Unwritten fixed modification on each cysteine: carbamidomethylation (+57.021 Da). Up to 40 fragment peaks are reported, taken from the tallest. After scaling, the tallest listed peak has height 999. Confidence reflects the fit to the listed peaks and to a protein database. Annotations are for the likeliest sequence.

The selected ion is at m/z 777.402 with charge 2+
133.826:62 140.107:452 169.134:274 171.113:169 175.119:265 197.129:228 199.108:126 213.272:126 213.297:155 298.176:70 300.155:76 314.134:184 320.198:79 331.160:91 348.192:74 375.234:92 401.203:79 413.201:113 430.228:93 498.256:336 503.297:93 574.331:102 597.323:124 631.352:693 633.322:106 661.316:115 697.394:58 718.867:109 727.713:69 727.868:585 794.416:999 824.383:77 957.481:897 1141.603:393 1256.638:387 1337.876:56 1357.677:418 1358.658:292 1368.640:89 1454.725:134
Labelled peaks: 169.134 a2; 171.113 int PT-CO; 175.119 y1; 197.129 b2; 199.108 int PT; 298.176 b3; 300.155 int DK(+56.03); 314.134 int PTD; 320.198 int K(+56.03)Y-CO; 348.192 int K(+56.03)Y; 375.234 y3; 401.203 int TDK(+56.03); 413.201 b4; 498.256 int PTDK(+56.03); 503.297 y4; 574.331 y5; 597.323 b5; 631.352 y6; 661.316 int PTDK(+56.03)Y; 718.867 y12-H2O++; 727.868 y12++; 794.416 y7; 824.383 int PTDK(+56.03)YY; 957.481 y8; 1141.603 y9; 1256.638 y10; 1357.677 y11; 1454.725 y12
Peptide: VPTDK(+56.03)YYGAQTVR
Est. probability: 90%
Modifications: propionylation on K5; Calculated monoisotopic mass: 1552.7886 Da; Explained intensity: 82%; Bonds covered: 11 of 12; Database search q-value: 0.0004; Protein match: Fumarate hydratase, mitochondrial (Fh, P97807); Protein positions: 59-71; Protein's organism: Mus musculus

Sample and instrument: The specimen is from Mus musculus. Digested with trypsin. Analysis was carried out on Q Exactive HF.